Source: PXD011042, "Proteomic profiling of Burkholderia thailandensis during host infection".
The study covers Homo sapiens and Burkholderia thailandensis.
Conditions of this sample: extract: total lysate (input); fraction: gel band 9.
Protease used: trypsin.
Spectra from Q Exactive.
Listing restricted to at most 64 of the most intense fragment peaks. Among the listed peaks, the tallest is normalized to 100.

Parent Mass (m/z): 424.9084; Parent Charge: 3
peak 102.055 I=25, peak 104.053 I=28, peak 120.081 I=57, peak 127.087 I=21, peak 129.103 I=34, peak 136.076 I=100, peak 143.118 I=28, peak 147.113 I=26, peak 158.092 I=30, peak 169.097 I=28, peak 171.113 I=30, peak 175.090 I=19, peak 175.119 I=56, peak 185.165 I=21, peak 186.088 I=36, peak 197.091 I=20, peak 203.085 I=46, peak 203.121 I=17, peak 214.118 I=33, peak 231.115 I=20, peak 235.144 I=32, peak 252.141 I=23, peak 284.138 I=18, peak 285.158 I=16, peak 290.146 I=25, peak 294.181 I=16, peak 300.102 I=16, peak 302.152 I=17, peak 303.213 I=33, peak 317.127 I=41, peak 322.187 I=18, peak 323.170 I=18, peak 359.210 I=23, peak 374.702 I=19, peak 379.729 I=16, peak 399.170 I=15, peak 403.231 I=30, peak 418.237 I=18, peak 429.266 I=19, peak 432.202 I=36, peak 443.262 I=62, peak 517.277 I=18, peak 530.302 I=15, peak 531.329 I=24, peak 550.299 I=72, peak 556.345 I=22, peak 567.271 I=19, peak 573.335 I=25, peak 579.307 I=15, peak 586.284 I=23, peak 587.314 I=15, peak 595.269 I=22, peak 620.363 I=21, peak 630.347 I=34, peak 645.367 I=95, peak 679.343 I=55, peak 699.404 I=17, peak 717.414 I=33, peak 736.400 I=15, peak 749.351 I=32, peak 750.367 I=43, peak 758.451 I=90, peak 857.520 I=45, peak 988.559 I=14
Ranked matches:
1. VNAMVINIDRK (near certain, 99%)
Chemical formula: C54H97N17O16S
Precursor mass error: +1.1 ppm
Explained intensity: 31%
Bond coverage: 9 of 10
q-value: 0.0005
Taxon: Burkholderia thailandensis
Precursor neutral mass: 1271.703 Da
Fragment annotation:
- immonium M, 104.053
- y1-H2O, 129.103
- y1, 147.113
- b2-NH3, 197.091
- b2, 214.118
- b3, 285.158
- int. AMV, 302.152
- y2, 303.213
- int. NAM, 317.127
- y6++, 379.729
- b4-NH3, 399.170
- y3, 418.237
- y7++, 429.266
- y9++, 530.302
- y4, 531.329
- y5, 645.367
- y6, 758.451
- y7, 857.520
- y8, 988.559